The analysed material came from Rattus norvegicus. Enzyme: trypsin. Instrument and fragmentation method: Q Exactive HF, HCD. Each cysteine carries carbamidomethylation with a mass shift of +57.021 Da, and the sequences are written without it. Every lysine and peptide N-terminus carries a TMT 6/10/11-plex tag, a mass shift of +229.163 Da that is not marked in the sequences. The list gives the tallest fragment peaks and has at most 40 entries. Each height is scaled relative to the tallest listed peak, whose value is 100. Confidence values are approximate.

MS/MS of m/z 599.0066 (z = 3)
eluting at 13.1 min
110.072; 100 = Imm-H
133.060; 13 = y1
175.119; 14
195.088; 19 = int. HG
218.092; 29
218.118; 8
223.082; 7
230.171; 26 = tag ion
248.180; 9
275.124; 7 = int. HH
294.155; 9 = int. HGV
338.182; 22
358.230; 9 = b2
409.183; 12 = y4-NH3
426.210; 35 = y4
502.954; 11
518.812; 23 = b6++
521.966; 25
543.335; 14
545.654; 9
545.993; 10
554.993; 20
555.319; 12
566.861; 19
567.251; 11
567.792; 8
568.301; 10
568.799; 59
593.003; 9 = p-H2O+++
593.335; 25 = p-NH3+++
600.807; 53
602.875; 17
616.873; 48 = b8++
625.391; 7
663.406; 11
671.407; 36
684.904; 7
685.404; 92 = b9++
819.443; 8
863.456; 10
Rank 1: GATYGKPVHHGVN
Confidence in the match: 0.60
Other candidates: something else, 0.40